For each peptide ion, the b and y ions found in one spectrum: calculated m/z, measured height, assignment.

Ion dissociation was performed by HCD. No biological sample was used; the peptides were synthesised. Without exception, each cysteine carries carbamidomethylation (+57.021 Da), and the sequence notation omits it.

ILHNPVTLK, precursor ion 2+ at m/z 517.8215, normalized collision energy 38
147.113 869 y1
227.175 60 b2
260.197 290 y2
361.245 490 y3
364.234 480 b3
404.737 539 y7++
460.313 60 y4
461.279 70 y8++
478.277 300 b4
557.366 999 y5
575.330 80 b5
671.409 629 y6
674.398 140 b6
775.446 70 b7
808.468 250 y7
921.552 40 y8

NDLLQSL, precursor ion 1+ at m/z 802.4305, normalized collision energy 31
132.102 80 y1
230.077 420 b2
343.161 999 b3
347.193 60 y3
456.245 130 b4
584.304 30 b5

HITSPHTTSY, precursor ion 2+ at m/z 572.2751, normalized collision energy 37
182.081 230 y1
251.150 999 b2
269.113 290 y2
337.174 709 b6++
352.198 70 b3
370.161 20 y3
387.698 290 b7++
438.222 50 b8++
439.230 270 b4
471.209 40 y4
481.738 50 b9++
536.283 320 b5
608.267 200 y5
673.342 150 b6
705.320 330 y6
792.352 50 y7
893.400 120 y8
1006.484 60 y9

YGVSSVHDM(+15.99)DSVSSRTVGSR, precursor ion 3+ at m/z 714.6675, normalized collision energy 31
175.119 185 y1
221.092 666 b2
319.172 74 y3
320.160 222 b3
407.193 111 b4
518.281 851 y10++
519.289 148 y5
575.794 74 y11++
593.293 111 b6
649.312 444 y12++
706.825 518 y13++
730.352 185 b7
775.355 999 y14++
824.889 259 y15++
845.379 148 b8
868.405 407 y16++
911.921 888 y17++
912.415 777 b17++
961.455 74 y18++
989.966 148 y19++
1035.554 74 y10
1107.441 74 b10

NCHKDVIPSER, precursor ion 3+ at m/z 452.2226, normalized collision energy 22
175.119 20 y1
244.627 300 y4++
275.081 20 b2
301.169 20 y5++
328.134 30 b5++
377.669 140 b6++
391.194 40 y3
434.211 589 b7++
488.246 999 y4
540.793 40 y9++
601.330 30 y5
620.809 10 y10++
655.262 20 b5
700.399 10 y6
754.330 140 b6
867.414 80 b7

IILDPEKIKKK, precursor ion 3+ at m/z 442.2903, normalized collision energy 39
147.113 260 y1
227.175 260 b2
275.208 230 y2
322.745 20 y5++
387.266 30 y6++
403.303 240 y3
435.792 999 y7++
493.306 110 y8++
516.387 220 y4
549.848 50 y9++
606.390 20 y10++
644.482 290 y5
773.524 200 y6
870.577 390 y7
985.604 80 y8
1098.688 10 y9

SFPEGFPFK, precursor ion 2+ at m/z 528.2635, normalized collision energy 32
147.113 130 y1
235.108 110 b2
294.181 60 y2
391.234 500 y3
411.213 999 y7++
538.302 40 y4
595.324 340 y5
724.366 300 y6
821.419 669 y7

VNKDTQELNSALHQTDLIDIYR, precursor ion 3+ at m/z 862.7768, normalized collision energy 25
175.119 61 y1
214.119 121 b2
342.214 121 b3
451.266 182 y3
457.241 121 b4
558.288 61 b5
566.293 61 y4
637.330 393 y10++
679.377 61 y5
693.872 91 y11++
725.868 242 b13++
772.907 91 y13++
789.897 272 b14++
815.389 61 b7
829.928 151 y14++
840.421 121 b15++
886.471 242 y15++
897.935 91 b16++
907.488 61 y7
950.992 212 y16++
954.477 30 b17++
1008.536 212 y8
1015.021 182 y17++
1065.545 545 y18++
1068.532 182 b19++
1123.058 999 y19++
1136.595 242 y9
1187.106 242 y20++
1200.585 61 b11
1273.654 151 y10
1313.670 91 b12

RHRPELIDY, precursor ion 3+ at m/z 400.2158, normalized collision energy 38
182.081 330 y1
225.638 30 b3++
274.164 30 b4++
294.167 30 b2
297.108 50 y2
338.686 999 b5++
395.228 250 b6++
450.268 20 b3
451.770 80 b7++
509.283 200 b8++
676.364 10 b5
789.448 40 b6

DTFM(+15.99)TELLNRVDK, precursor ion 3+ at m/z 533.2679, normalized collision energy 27
147.113 70 y1
217.082 200 b2
364.150 10 b3
372.722 10 y6++
429.264 40 y7++
493.785 50 y8++
511.186 10 b4
544.309 360 y9++
617.827 529 y10++
631.352 50 y5
691.361 999 y11++
741.885 30 y12++
744.436 50 y6
857.520 30 y7
986.563 20 y8
1087.611 30 y9